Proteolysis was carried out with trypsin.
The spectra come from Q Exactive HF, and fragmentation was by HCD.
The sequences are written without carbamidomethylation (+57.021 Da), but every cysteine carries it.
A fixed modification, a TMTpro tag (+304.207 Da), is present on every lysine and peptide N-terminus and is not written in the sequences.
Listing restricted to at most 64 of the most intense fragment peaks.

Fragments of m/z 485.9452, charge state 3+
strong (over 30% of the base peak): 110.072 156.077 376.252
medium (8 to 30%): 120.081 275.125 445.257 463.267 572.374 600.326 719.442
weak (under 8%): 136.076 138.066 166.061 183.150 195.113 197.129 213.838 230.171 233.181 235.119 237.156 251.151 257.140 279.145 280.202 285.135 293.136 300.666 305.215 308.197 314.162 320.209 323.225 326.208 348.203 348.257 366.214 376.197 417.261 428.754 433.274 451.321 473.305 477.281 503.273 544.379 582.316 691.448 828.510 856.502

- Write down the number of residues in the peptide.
  The peptide is 10 residues long.

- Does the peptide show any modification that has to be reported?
  No modifications to list.

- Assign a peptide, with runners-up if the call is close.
  1. APVFHPPIHH, 99%

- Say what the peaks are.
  {"y1+": 156.077, "y2+": 293.136, "y4+": 503.273, "y5+": 600.326, "y5++": 300.666, "b1+": 376.252, "b2+": 473.305, "b3+": 572.374, "b4+": 719.442, "b5+": 856.502, "b5++": 428.754, "b6++": 477.281, "y1-H2O+": 138.066, "y2-H2O+": 275.125, "a1+": 348.257, "a3+": 544.379, "a4+": 691.448, "a5+": 828.510, "internal PP": 195.113, "internal PV": 197.129, "internal HP": 235.119, "internal IH": 251.151, "internal FH-CO": 257.140, "internal FH": 285.135, "internal PPI": 308.197, "internal PIH": 348.203, "internal HPPI": 445.257, "imm. H": 110.072, "imm. F": 120.081, "cleaved tag": 305.215}

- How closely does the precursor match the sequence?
  Calculated m/z 485.9442 implies an error of +2.1 ppm.

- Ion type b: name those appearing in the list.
  b1, b2, b3, b4, b5 and b6.